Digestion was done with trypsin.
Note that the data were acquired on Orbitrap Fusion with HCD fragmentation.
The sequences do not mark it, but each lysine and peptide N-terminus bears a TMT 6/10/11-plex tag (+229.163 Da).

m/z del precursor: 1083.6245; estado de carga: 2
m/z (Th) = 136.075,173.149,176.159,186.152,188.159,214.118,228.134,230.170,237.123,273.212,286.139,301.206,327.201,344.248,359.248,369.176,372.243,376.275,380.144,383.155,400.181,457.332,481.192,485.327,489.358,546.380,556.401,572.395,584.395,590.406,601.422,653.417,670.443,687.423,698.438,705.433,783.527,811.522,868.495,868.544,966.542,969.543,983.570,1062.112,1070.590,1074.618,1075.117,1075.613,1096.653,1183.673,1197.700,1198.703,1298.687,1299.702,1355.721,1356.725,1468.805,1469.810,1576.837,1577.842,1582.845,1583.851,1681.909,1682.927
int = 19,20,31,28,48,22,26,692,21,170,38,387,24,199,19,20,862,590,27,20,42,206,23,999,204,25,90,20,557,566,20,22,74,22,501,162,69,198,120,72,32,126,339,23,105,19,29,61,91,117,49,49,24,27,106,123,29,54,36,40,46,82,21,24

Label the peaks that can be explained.
376.275 = y1 +K; 489.358 = y2 +I; 590.406 = y3 +T; 705.433 = y4 +D; 868.495 = y5 +Y; 969.543 = y6 +T; 1070.590 = y7 +T; 1183.673 = y8 +L; 1355.721 = y10 +GD; 1468.805 = y11 +L; 1582.845 = y12 +N; 1681.909 = y13 +V; 301.206 = b1 +A; 372.243 = b2 +A; 485.327 = b3 +L; 584.395 = b4 +V; 698.438 = b5 +N; 811.522 = b6 +L; 868.544 = b7 +G; 983.570 = b8 +D; 1096.653 = b9 +L; 1197.700 = b10 +T; 1576.837 = b13 +TYD; 359.248 = y1-NH3; 572.395 = y3-H2O; 687.423 = y4-H2O; 966.542 = b8-NH3; 273.212 = a1; 344.248 = a2; 457.332 = a3; 556.401 = a4; 670.443 = a5; 783.527 = a6; 1074.618 = p-H2O++; 1075.117 = p-NH3++; 214.118 = internal VN; 228.134 = internal NL; 286.139 = internal LGD; 327.201 = internal LVN; 380.144 = internal TYD; 400.181 = internal NLGD; 481.192 = internal TTYD; 136.075 = imm Y; 230.170 = intact tag; 1075.613 = p-NH3++ M+1; 1198.703 = b10 M+1; 1356.725 = y10 M+1; 1577.842 = b13 M+1; 1583.851 = y12 M+1

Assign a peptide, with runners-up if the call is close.
AALVNLGDLTTYDTIK (prob. 99%)

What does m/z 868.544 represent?
The signal at m/z 868.544 is annotated b7: the first 7 residues (AALVNLG), charge 1+.

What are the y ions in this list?
y1, y2, y3, y4, y5, y6, y7, y8, y10, y11, y12 and y13.

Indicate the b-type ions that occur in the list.
b1, b2, b3, b4, b5, b6, b7, b8, b9, b10 and b13.